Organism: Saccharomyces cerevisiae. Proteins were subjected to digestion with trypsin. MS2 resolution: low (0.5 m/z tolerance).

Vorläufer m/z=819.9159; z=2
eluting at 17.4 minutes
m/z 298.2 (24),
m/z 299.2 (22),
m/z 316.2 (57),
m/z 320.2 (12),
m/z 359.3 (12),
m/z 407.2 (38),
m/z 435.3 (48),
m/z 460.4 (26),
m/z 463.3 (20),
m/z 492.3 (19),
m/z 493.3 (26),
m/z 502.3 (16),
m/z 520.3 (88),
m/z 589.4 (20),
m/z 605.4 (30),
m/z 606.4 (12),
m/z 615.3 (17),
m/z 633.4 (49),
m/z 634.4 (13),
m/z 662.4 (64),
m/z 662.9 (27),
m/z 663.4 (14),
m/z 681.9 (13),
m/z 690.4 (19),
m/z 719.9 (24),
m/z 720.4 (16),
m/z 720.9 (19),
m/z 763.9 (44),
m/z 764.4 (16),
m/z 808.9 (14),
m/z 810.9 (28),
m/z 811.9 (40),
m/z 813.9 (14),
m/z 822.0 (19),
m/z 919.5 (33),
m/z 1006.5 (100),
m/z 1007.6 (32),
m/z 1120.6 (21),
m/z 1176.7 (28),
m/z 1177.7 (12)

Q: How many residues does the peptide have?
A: The peptide has 15 residues.

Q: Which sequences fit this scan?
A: ISDFGISNDTETIVK, 99%

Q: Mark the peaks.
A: y9+ at 1006.5; b5+ at 520.3; y12++ at 662.4; b3+ at 316.2; b6+ at 633.4; a4+ at 435.3; y8+ at 919.5; y9+ isotope at 1007.6; a6+ at 605.4; y11+ at 1176.7; parent-H2O++ at 810.9; y4+ at 460.4; y13++ at 719.9; b3-H2O+ at 298.2; b4+ at 463.3; y5+ at 589.4; y6+ at 690.4; a5+ at 492.3; b6-H2O+ at 615.3; b5-H2O+ at 502.3; b7+ at 720.4; b6+ isotope at 634.4; y11+ isotope at 1177.7; y3+ at 359.3

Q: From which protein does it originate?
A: Transcriptional modulator WTM1 (WTM1, Q12363), residues 176 to 190.

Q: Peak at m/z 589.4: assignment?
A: m/z 589.4 represents y5+, namely the last 5 residues (ETIVK), charge 1+.

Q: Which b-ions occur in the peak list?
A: b3, b4, b5, b6 and b7.